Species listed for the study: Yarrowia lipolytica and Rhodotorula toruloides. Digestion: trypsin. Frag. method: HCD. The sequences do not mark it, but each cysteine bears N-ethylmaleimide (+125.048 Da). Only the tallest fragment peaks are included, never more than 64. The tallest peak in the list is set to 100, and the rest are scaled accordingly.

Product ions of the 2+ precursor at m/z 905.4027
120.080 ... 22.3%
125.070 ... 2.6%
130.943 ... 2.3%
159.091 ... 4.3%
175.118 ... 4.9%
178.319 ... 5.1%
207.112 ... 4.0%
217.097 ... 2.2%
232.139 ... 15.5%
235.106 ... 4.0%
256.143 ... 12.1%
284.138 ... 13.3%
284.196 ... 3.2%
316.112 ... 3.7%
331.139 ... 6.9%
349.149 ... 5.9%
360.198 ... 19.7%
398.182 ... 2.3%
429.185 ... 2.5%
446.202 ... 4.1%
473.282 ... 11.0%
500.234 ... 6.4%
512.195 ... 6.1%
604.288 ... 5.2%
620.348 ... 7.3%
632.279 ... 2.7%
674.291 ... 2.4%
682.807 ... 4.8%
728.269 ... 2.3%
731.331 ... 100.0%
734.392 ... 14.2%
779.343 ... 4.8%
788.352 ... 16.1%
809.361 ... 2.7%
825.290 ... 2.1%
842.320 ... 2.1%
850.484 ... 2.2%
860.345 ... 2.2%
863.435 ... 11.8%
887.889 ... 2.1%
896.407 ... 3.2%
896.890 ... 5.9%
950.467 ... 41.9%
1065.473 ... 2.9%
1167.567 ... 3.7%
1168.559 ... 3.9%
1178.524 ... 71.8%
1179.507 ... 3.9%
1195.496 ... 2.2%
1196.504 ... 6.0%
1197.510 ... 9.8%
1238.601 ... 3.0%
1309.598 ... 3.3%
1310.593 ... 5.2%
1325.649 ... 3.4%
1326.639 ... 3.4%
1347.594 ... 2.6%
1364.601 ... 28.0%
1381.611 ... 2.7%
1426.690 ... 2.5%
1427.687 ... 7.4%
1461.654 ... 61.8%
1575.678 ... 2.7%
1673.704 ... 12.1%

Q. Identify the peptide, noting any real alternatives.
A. {"FSNPWCSENFIQGR": 0.99}

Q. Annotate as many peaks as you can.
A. 120.08 -> immonium F, 159.09 -> immonium W, 175.12 -> y1, 207.11 -> a2, 217.10 -> b2-18, 232.14 -> y2, 235.11 -> b2, 256.14 -> internal PW-28, 284.14 -> internal PW, 331.14 -> b3-18, 349.15 -> b3, 360.20 -> y3, 398.18 -> internal NPW, 446.20 -> b4, 473.28 -> y4, 512.20 -> internal PWC, 604.29 -> a5, 620.35 -> y5, 632.28 -> b5, 674.29 -> y10-17^2+, 682.81 -> y10^2+, 728.27 -> internal PWCSE, 731.33 -> y11^2+, 734.39 -> y6, 779.34 -> y12-18^2+, 788.35 -> y12^2+, 842.32 -> b6-18, 860.35 -> b6, 863.44 -> y7, 896.89 -> p-17^2+, 950.47 -> y8, 1178.52 -> y9, 1364.60 -> y10, 1461.65 -> y11